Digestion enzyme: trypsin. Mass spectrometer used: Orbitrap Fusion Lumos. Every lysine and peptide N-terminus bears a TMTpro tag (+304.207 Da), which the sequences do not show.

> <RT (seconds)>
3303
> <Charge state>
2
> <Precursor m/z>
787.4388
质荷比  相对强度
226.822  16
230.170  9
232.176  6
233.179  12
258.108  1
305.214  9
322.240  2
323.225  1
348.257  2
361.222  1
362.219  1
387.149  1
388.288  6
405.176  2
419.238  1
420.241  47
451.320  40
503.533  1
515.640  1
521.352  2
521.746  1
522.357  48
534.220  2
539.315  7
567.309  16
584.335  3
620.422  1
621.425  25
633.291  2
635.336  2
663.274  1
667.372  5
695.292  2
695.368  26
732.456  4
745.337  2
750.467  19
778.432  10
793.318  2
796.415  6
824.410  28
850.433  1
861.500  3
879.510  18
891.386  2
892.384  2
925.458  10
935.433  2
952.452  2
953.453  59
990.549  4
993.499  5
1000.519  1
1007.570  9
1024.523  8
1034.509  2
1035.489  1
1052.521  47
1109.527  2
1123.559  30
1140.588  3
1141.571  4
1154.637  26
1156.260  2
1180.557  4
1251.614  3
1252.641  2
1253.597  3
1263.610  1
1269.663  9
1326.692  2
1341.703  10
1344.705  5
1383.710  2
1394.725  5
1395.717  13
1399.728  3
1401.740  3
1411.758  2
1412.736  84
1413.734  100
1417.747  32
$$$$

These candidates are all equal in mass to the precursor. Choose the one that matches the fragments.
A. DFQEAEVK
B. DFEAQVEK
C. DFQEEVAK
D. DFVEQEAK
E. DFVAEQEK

C - DFQEEVAK. The counts of b and y ions that match are 10 for A, 6 for B, 14 for C, 8 for D and 7 for E.

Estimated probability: 99%
Assigned peaks: QE internal (258.108) | whole tag (305.214) | QEE internal (387.149) | FQE internal (405.176) | b1 (420.241) | y1 (451.320) | y2 (522.357) | FQEE internal (534.220) | a2 (539.315) | b2 (567.309) | y3 (621.425) | a3 (667.372) | b3 (695.368) | y4-H2O (732.456) | y4 (750.467) | precursor-H2O++ (778.432) | a4 (796.415) | b4 (824.410) | y5-H2O (861.500) | y5 (879.510) | a5 (925.458) | b5-H2O (935.433) | b5 (953.453) | y6-NH3 (990.549) | y6 (1007.570) | a6 (1024.523) | b6-H2O (1034.509) | b6-NH3 (1035.489) | b6 (1052.521) | b7 (1123.559) | y7 (1154.637)